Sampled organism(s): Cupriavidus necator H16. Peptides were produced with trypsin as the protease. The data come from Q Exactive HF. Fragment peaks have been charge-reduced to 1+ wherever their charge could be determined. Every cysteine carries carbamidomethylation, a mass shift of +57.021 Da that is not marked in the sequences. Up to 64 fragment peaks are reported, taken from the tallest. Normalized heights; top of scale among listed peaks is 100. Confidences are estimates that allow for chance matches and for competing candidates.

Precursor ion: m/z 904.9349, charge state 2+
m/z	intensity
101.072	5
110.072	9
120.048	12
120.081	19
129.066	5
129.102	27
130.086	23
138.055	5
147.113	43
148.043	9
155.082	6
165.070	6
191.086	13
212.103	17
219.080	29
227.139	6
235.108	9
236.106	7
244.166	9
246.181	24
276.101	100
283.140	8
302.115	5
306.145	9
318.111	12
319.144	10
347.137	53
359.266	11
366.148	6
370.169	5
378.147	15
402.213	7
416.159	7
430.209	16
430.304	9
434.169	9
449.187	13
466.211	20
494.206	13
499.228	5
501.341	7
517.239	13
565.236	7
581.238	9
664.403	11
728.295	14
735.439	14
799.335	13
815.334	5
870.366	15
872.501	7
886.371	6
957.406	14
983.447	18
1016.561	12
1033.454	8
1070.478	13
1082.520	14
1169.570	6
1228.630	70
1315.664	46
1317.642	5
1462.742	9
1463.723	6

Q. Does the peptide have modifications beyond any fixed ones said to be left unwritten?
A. Yes, it is modified: oxidation on M3.

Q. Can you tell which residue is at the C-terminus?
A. Lysine (K)

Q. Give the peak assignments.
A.
147.113	y1+
246.181	y2+
359.266	y3+
430.304	y4+
501.341	y5+
664.403	y6+
735.439	y7+
872.501	y8+
1016.561	y10+
1228.630	y12+
1315.664	y13+
1462.742	y14+
129.066	b2+
276.101	b3+
347.137	b4+
494.206	b5+
581.238	b6+
129.102	y1-H2O+
130.086	y1-NH3+
212.103	b3-CH4SO+
283.140	b4-CH4SO+
430.209	b5-CH4SO+
517.239	b6-CH4SO+
101.072	a2+
319.144	a4+
466.211	a5+
191.086	internal AM[Oxidation]-CO
219.080	internal AM[Oxidation]
235.108	internal FS
306.145	internal AFS
366.148	internal M[Oxidation]AF
565.236	internal PDGSHA
110.072	imm(H)
120.081	imm(F)

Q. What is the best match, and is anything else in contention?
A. GAM[Oxidation]AFSPDGSHAYAALVK
Certainty: 99%
Alternatives: none

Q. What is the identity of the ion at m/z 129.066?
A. That peak, m/z 129.066, is b2+: the first 2 residues (GA), charge 1+.